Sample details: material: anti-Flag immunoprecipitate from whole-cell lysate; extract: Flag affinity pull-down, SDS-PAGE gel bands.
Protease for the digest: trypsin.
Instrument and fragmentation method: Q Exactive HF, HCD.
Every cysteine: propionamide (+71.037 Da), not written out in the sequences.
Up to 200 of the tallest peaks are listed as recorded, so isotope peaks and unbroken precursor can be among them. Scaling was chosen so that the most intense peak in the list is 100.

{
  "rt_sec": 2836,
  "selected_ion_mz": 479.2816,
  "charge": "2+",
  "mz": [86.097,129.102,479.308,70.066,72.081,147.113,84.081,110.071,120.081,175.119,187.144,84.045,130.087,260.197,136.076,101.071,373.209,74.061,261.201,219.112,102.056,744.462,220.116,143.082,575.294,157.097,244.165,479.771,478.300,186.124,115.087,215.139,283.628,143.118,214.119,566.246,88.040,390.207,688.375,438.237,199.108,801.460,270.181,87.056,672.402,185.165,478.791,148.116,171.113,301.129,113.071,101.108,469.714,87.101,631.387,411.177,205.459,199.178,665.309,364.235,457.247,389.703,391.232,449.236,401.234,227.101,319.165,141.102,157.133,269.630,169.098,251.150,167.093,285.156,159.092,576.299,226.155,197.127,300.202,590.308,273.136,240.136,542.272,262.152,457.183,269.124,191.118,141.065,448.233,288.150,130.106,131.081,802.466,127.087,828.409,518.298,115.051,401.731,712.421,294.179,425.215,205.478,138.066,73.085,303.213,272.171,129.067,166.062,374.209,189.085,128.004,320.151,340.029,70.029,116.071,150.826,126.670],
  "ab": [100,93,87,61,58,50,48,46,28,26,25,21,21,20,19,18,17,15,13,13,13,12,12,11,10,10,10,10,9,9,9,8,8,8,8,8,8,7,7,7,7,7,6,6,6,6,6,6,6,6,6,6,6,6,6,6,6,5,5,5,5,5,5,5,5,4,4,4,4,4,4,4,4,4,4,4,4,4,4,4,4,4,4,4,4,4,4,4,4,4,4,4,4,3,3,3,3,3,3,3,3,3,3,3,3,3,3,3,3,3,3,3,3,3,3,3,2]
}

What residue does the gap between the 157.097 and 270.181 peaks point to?
The spacing of 113.084 matches leucine or isoleucine (L/I), whose residue mass is 113.084.

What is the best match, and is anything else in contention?
GVLIHYQK, probability 0.90

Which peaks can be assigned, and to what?
mz,ion
147.113,y1
438.237,y3
575.294,y4
288.150,y4++
688.375,y5
801.460,y6
401.234,y6++
157.097,b2
270.181,b3
130.087,y1-NH3
129.102,a2
364.235,int LIH
542.272,int IHYQ
72.081,imm(V)
84.045,imm(Q-NH3)
84.081,imm(K-NH3)
86.097,imm(L/I)
101.071,imm(Q)
101.108,imm(K)
110.071,imm(H)
136.076,imm(Y)
73.085,imm(V) 13C
87.101,imm(L/I) 13C
130.106,a2 13C
148.116,y1 13C
401.731,y6++ 13C
576.299,y4 13C
802.466,y6 13C

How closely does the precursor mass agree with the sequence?
That is an error of +4.5 ppm, since the calculated m/z is 479.2795.